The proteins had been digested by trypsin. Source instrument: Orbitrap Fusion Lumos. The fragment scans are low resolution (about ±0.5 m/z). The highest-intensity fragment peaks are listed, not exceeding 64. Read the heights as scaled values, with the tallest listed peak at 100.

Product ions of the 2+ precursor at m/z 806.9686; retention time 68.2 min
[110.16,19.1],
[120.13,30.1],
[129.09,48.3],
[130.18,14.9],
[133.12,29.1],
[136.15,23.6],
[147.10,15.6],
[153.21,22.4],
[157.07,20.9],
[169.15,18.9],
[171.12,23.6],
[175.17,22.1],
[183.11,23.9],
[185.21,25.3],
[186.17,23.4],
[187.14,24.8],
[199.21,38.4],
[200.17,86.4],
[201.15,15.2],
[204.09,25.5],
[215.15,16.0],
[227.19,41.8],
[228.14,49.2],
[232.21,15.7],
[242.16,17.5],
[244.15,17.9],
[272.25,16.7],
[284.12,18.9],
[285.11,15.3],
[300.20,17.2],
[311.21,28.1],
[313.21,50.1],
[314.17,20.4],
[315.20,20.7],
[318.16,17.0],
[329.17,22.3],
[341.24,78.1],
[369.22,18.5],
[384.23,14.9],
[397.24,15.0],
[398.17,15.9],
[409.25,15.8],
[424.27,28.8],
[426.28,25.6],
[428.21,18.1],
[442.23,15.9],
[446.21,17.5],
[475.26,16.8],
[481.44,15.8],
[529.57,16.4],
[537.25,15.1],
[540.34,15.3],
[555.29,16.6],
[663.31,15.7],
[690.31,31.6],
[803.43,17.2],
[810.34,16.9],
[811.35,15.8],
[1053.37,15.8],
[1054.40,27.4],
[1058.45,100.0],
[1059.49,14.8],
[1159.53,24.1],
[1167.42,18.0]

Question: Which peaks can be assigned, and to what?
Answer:
- y1+ +K, 147.10
- y4+ +SIQ, 475.26
- y6+ +SQ, 690.31
- y7+ +I, 803.43
- y9++ +SA, 481.44
- y10+ +P, 1058.45
- y11+ +T, 1159.53
- b2+ +IL, 227.19
- b3+ +N, 341.24
- b5+ +LT, 555.29
- b8+ +PSA, 810.34
- y1-H2O+, 129.09
- b5-H2O+, 537.25
- a2+, 199.21
- a3+, 313.21
- a4+, 426.28
- y10+ M+1, 1059.49

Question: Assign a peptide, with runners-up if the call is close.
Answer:
- ILNLTPSAISQSIQK 0.99